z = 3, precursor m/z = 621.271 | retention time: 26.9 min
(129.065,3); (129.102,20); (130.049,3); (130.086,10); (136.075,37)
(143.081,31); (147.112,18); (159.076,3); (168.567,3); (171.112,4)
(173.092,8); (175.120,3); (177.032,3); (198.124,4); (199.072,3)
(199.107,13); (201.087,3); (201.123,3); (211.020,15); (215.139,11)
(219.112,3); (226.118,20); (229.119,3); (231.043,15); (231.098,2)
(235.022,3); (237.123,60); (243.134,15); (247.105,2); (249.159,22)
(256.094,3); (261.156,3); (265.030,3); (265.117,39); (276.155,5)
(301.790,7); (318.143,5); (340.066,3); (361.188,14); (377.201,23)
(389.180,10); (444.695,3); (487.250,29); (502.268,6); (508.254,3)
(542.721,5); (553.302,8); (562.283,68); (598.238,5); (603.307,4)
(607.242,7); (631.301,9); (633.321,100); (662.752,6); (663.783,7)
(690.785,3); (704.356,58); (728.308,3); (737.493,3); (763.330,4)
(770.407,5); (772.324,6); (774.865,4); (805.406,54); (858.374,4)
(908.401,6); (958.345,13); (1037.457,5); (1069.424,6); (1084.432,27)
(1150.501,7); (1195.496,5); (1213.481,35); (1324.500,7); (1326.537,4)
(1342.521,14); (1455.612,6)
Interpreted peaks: AG internal (129.07) | y1-H2O (129.10) | y1-NH3 (130.09) | immonium Y (136.08) | b2 (143.08) | y1 (147.11) | AT internal (173.09) | IE-CO internal (215.14) | b3-H2O (226.12) | TE internal (231.10) | TY-CO internal (237.12) | IE internal (243.13) | TY internal (265.12) | y2 (276.16) | y3 (377.20) | b4-H2O (389.18) | y4-H2O (487.25) | b5-H2O (502.27) | y5 (562.28) | y9-H2O^2 (598.24) | y9^2 (607.24) | b6-H2O (631.30) | y6 (633.32) | y10-H2O^2 (662.75) | y7 (704.36) | y11^2 (728.31) | y8 (805.41) | y9 (1213.48) | y10-H2O (1324.50) | y10 (1342.52) | y11 (1455.61)
Proposed sequence: AATYIEC(gsh)TAAGQTEK
Chance of being right: 90%
Modified residues: glutathionylation on C7 | Elemental formula: C75H120N20O31S2 | Monoisotopic mass: 1860.7870 Da | Share of listed intensity explained: 72% | Bond coverage: 11 of 14 | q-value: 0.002 | Organism: Sordaria macrospora | Order taken from the database: T3-Y4, G11-Q12

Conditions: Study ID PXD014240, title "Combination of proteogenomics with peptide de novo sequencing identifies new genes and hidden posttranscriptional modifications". Sampled organism(s): Sordaria macrospora. Conditions of this sample: strain: R19027 (wild type); genotype: wild type; genome: PRJNA391581; material: mycelium; time: 7 days; medium: BMM liquid medium; method: trypsin digestion, pH 8. The sample was digested using trypsin.